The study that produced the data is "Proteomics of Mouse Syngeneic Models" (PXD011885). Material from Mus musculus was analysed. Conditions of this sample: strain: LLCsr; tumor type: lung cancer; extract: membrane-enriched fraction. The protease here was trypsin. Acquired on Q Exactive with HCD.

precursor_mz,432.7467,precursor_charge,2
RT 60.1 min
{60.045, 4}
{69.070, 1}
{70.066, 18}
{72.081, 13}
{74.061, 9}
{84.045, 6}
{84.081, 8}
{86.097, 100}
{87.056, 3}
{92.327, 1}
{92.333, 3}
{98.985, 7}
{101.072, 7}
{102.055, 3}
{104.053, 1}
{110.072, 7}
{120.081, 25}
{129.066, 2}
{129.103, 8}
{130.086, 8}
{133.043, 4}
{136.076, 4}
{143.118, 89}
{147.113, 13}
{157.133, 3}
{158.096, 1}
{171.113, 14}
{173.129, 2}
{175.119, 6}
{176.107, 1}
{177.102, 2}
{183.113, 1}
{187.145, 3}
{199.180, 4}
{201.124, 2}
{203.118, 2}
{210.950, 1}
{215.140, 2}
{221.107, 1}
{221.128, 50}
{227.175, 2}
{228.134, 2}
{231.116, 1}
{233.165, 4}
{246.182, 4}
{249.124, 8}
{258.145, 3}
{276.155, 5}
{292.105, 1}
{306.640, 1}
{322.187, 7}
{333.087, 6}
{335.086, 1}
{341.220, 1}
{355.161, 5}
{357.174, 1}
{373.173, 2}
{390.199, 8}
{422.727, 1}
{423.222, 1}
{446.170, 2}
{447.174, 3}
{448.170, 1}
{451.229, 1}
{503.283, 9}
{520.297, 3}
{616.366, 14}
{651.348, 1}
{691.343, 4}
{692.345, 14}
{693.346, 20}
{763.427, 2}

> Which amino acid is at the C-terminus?
K (lysine).

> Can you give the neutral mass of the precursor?
Evaluating 2 × (m/z − 1.00728) gives 863.479 Da.

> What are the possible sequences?
TFILNEK - 99%

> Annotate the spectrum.
| m/z | ion |
|---|---|
| 86.097 | imm. L/I |
| 221.128 | a(2) |
| 120.081 | imm. F |
| 616.366 | y(5) |
| 147.113 | y(1) |
| 74.061 | a(1) |
| 503.283 | y(4) |
| 84.081 | imm. K-NH3 |
| 249.124 | b(2) |
| 390.199 | y(3) |
| 130.086 | y(1)-NH3 |
| 129.103 | y(1)-H2O |
| 84.045 | imm. E-H2O |
| 276.155 | y(2) |
| 199.180 | int IL-CO |
| 258.145 | y(2)-H2O |
| 102.055 | imm. E |
| 87.056 | imm. N |
| 373.173 | y(3)-NH3 |
| 228.134 | int LN |
| 227.175 | int IL |
| 341.220 | int ILN |
| 357.174 | int LNE |
| 231.116 | b(2)-H2O |

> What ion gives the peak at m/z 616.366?
The identity of the m/z 616.366 peak is y(5): the last 5 residues (ILNEK), charge 1+.